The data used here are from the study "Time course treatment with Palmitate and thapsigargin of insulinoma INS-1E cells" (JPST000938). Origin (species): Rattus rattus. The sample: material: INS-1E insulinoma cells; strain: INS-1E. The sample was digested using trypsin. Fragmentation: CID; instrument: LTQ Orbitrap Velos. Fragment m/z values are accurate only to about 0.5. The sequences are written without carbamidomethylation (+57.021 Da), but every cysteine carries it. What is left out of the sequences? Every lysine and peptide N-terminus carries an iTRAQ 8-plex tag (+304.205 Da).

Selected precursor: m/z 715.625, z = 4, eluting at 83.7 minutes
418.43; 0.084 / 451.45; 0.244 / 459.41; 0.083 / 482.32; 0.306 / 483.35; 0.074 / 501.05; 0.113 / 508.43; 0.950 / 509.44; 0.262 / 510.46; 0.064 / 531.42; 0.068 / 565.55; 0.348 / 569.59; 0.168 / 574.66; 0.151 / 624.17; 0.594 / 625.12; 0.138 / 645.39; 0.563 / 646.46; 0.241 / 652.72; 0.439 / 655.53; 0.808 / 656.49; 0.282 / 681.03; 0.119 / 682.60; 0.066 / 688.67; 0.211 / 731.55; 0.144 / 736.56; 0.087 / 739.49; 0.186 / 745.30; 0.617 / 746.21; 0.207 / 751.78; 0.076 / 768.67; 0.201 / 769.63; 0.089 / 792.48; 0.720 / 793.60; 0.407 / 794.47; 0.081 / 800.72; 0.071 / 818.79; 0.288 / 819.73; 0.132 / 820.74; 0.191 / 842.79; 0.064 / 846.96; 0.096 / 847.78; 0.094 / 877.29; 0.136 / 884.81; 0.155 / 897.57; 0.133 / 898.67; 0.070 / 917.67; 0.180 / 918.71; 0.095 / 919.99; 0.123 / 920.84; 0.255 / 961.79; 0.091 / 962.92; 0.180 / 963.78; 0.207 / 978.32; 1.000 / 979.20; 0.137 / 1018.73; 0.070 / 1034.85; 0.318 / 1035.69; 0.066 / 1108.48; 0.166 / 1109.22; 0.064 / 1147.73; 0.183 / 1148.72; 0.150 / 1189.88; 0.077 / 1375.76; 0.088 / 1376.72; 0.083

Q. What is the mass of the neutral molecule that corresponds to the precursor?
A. Take the m/z, subtract 1.00728, multiply what remains by 4, and you get 2858.471 Da.

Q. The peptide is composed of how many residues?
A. 18 residues in total.

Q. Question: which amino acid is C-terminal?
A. Arginine (R).

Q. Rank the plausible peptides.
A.
1. ALDKTPEFELSDIFYFCR (firm, 99%)

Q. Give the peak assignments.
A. 482.32 -> y3 | 483.35 -> y3 M+1 | 569.59 -> b5(2+) | 645.39 -> y4 | 646.46 -> y4 M+1 | 682.60 -> b7(2+) | 792.48 -> y5 | 793.60 -> y5 M+1 | 820.74 -> b9(2+) | 877.29 -> b10(2+) | 920.84 -> b11(2+) | 978.32 -> b12(2+) | 1018.73 -> b4-H2O | 1034.85 -> b13(2+) | 1108.48 -> b14(2+) | 1189.88 -> b15(2+)

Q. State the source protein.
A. 1-acylglycerol-3-phosphate O-acyltransferase 6 (Lysophosphatidic acid acyltransferase, zeta) (Gpat4, Q0ZFS7, Rattus norvegicus), residues 103 to 120; the same sequence is also encoded elsewhere (other genes: 1).

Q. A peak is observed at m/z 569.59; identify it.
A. At m/z 569.59: b5(2+), corresponding to the first 5 residues (ALDKT), charge 2+.

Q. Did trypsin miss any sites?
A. No cut occurred after K4, so the count is 1.